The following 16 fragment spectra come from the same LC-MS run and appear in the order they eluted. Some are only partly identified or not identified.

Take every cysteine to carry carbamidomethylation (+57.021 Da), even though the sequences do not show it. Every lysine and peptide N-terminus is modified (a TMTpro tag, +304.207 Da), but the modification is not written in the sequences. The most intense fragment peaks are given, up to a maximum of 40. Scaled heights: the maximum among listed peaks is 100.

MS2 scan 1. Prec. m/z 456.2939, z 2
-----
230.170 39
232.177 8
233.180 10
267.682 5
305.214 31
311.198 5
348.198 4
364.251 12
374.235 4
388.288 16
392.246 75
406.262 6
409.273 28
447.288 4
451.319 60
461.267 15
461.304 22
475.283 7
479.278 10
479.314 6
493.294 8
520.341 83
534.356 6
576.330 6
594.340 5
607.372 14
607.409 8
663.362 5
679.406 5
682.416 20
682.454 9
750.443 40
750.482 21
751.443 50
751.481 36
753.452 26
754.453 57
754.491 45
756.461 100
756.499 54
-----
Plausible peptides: no peptide assigned

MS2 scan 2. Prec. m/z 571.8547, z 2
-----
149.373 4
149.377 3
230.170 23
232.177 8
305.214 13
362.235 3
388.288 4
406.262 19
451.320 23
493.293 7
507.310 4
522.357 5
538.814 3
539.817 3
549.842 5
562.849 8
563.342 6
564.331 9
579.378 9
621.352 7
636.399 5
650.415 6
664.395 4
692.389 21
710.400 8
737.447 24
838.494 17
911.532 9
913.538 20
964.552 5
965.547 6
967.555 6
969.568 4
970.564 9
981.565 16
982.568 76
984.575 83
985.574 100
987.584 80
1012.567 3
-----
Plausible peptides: no confident match

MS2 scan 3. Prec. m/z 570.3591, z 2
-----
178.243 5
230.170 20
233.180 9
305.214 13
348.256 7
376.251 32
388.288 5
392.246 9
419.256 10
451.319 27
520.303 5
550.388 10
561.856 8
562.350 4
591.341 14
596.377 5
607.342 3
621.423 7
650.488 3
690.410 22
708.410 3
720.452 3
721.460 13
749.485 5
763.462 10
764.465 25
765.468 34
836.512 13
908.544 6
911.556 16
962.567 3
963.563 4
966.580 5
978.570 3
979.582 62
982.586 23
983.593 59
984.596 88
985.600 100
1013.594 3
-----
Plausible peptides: unknown

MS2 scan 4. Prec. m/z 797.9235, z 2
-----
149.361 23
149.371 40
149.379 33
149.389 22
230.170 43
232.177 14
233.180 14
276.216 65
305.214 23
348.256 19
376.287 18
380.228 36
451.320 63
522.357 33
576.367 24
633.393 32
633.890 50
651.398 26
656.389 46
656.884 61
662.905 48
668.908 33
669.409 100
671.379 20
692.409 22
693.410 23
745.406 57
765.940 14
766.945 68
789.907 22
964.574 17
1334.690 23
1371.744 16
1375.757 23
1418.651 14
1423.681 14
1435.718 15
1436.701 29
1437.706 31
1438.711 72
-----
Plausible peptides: unidentified

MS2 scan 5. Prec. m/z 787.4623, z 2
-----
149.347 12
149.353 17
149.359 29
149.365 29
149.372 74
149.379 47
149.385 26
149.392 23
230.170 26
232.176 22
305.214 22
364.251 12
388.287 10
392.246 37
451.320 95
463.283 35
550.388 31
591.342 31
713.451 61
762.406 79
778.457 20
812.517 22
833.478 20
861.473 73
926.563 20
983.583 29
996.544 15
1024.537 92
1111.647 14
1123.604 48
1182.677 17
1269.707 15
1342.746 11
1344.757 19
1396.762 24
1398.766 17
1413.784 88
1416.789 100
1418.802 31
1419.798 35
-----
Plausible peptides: unassigned

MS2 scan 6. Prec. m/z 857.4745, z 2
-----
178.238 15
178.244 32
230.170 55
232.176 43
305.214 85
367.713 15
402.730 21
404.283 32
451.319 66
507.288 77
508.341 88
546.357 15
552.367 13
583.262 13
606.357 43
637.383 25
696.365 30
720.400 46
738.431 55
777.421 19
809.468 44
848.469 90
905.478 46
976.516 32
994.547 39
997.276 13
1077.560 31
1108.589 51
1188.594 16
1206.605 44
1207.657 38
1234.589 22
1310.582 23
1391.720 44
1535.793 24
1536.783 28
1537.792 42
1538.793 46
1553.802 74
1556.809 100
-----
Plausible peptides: unidentified

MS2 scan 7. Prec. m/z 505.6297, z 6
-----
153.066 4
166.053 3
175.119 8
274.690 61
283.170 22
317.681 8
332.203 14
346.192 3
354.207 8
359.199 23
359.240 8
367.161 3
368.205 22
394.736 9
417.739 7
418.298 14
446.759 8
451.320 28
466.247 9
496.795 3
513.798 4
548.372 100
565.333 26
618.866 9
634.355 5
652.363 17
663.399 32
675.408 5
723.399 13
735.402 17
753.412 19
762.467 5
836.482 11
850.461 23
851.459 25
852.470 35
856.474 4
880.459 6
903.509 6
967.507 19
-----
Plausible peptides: unknown

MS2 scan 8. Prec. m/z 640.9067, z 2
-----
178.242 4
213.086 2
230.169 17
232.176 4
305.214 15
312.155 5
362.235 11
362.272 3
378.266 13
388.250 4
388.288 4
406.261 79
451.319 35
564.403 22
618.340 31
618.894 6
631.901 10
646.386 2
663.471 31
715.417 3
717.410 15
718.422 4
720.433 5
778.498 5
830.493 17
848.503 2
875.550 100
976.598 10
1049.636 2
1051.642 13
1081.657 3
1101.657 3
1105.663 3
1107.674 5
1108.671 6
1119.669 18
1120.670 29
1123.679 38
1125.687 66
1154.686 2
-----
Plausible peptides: unknown

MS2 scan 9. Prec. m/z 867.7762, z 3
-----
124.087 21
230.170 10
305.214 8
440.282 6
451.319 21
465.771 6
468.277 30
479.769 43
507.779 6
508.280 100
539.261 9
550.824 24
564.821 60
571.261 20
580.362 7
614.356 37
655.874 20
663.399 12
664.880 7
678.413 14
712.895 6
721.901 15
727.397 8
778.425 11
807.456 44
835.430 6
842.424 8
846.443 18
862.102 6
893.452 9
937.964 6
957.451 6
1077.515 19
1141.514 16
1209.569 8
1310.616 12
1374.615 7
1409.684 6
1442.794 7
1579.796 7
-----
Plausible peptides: unassigned

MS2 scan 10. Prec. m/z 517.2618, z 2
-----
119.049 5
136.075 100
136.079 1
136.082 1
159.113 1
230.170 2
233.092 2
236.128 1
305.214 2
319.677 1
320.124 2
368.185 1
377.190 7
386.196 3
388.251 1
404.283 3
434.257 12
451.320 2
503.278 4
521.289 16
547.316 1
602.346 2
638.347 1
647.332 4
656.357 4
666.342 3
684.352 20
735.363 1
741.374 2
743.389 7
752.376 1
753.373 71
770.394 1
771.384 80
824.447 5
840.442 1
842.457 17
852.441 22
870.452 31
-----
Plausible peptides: unknown

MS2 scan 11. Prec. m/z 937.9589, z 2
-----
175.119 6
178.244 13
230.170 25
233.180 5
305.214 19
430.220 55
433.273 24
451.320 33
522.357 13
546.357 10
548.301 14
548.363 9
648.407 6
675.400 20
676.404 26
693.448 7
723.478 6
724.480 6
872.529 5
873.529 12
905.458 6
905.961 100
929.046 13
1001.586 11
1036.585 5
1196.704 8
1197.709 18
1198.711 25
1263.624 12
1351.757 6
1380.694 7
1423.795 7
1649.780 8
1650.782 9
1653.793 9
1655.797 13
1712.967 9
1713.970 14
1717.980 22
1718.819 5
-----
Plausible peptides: not identified

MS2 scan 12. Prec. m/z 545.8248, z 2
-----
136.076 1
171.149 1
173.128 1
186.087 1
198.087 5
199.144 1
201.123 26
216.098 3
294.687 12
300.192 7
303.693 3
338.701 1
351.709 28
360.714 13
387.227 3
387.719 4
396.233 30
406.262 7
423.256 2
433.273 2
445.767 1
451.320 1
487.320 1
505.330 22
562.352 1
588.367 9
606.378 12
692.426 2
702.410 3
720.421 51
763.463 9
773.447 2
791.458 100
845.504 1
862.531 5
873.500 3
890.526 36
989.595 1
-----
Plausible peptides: none found

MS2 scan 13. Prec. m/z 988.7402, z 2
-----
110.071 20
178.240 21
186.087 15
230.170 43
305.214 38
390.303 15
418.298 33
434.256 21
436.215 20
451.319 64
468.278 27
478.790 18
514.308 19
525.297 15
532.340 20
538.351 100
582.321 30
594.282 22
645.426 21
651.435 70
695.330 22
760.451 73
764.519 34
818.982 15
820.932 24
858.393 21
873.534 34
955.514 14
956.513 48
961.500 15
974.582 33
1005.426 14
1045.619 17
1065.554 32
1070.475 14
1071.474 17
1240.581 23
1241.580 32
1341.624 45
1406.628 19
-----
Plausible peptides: no confident match

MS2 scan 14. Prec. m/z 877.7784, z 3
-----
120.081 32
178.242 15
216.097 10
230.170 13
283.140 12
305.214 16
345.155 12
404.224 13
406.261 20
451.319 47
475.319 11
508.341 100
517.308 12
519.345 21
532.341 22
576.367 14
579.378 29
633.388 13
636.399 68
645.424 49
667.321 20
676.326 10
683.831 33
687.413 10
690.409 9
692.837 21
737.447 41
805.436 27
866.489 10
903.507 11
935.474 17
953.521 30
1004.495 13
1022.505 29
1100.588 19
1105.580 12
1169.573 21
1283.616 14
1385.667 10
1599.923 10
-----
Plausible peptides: no reliable match

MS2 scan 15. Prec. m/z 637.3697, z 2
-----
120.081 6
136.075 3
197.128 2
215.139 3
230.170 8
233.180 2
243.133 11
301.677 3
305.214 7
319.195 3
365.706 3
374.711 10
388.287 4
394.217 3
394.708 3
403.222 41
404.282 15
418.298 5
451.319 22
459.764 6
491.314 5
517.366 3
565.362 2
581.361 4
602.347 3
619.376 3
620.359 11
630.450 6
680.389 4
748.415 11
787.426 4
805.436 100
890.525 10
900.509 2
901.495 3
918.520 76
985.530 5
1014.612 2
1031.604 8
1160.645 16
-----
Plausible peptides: not identified

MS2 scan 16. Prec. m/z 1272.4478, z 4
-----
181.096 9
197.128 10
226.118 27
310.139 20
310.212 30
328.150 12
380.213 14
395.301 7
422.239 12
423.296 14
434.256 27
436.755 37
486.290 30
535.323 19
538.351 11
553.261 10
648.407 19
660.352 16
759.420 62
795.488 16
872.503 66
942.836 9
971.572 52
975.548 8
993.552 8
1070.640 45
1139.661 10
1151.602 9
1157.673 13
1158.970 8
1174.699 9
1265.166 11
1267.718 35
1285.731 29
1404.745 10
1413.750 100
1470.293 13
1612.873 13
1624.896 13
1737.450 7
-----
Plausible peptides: none found

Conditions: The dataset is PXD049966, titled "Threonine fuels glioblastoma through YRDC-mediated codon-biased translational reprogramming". organism=Homo sapiens. The sample: strain: GSC456; material: glioblastoma stem cells; health: glioblastoma; fraction: 04. The digestion used trypsin. MS2 spectra: HCD, acquired on Orbitrap Fusion Lumos.